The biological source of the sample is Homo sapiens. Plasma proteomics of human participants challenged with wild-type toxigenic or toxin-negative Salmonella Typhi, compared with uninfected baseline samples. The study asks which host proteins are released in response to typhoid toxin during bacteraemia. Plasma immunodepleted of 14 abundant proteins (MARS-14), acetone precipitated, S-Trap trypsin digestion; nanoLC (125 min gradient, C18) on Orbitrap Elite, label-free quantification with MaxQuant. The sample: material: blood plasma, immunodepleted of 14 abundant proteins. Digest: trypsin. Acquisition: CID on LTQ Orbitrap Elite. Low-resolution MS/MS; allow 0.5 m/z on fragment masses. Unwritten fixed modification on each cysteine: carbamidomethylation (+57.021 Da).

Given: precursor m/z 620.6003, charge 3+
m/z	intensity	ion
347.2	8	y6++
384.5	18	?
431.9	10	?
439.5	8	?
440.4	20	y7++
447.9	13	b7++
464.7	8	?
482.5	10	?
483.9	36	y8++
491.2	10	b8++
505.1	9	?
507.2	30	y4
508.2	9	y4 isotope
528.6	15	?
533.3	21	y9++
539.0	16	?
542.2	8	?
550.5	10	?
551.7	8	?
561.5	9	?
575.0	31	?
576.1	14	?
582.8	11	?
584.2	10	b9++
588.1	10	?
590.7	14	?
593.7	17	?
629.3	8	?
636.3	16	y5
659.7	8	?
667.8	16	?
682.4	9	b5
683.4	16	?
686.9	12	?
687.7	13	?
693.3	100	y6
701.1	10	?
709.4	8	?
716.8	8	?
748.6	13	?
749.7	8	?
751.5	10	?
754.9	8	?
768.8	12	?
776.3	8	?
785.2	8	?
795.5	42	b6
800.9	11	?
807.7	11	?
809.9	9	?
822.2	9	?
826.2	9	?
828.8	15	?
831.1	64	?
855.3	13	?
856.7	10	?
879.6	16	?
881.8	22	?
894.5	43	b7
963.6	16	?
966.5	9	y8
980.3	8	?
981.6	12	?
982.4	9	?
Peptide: WYQM[Oxidation]GIVSWGEGCDR, probability 0.98
PTMs: oxidation on M4
Elemental formula: C81H114N22O25S2
Calculated monoisotopic mass: 1858.7767 Da
Mass error: +1.3 ppm
Share of listed intensity explained: 37%
Backbone bonds with an ion: 7 of 14
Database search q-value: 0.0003
Residues whose order the peaks leave open: W1-G5, G12-R15